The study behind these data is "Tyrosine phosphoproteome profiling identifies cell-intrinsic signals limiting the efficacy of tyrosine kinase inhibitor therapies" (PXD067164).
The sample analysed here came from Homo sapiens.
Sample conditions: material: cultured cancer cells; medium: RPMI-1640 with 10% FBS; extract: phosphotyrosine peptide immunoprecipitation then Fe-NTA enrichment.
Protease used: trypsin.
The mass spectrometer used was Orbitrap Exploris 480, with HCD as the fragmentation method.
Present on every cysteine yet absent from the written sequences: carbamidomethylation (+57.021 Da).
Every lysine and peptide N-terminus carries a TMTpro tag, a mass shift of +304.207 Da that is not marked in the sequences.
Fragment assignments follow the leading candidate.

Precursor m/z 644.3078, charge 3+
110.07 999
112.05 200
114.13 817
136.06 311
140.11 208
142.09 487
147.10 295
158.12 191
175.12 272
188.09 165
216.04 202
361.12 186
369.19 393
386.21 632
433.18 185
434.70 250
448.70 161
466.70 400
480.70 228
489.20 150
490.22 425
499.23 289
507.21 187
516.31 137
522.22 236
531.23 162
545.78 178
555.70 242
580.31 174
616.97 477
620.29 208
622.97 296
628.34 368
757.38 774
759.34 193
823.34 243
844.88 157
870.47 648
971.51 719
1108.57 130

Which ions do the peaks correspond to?
immonium H (110.07), y6 (757.38), y8 (971.51), y7 (870.47), y3 (386.21), y3-NH3 (369.19), y5 (628.34), prec-CH4SO^3 (622.97), y1 (175.12), b4 (823.34), b6-H2O^2 (522.22), b5^2 (480.70), immonium Y(ph) (216.04), b4-CH4SO (759.34), y9-H2O^2 (545.78), b3 (580.31), b6^2 (531.23), b3-CH4SO (516.31), y9 (1108.57)

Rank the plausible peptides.
- M[+15.9949]GAY[+79.9663]HTIELEPNR (prob. 99%)

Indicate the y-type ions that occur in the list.
y1, y3, y5, y6, y7, y8 and y9.

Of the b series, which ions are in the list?
b3, b4, b5 and b6.

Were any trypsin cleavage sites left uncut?
None present.